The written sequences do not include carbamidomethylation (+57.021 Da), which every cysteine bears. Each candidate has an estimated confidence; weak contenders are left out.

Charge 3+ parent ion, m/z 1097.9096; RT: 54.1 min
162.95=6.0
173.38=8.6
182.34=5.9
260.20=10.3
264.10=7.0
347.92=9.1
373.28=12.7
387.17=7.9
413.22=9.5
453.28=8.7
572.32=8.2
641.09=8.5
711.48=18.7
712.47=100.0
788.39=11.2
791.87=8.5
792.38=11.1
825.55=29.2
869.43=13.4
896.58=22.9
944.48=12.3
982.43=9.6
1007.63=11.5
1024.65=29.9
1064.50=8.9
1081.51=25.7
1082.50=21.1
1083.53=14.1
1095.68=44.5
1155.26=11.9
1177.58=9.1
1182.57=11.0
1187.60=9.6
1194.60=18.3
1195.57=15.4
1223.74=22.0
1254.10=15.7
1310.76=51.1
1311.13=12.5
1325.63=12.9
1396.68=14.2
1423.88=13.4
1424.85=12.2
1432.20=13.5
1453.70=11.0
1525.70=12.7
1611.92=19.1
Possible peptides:
  AMTTFSSQQVLMQAGVGMLSQAQALPQ(deam)LILK [0.95]
Chemical formula: C144H243N37O44S3; Bonds covered: 16 of 30; Measured neutral mass: 3290.707 Da
Annotation: {"260.20": "y2", "373.28": "y3", "387.17": "b4-H2O", "712.47": "y6", "825.55": "y7", "896.58": "y8", "982.43": "b9", "1007.63": "y9-NH3", "1024.65": "y9", "1081.51": "b10", "1095.68": "y10", "1177.58": "b11-NH3", "1194.60": "b11", "1223.74": "y11", "1310.76": "y12", "1325.63": "b12", "1423.88": "y13", "1453.70": "b13", "1611.92": "y15"}

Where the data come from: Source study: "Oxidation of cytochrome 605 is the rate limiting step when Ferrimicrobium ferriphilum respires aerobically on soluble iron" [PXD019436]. Species: Ferrimicrobium acidiphilum DSM 19497. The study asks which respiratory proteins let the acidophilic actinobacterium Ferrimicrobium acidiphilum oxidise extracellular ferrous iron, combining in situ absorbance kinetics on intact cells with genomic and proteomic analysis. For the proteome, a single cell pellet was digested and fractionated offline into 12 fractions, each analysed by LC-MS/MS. Sample details: strain: DSM 19497; material: cells. Digestion protease: trypsin. Fragmentation: HCD; instrument: Orbitrap Fusion.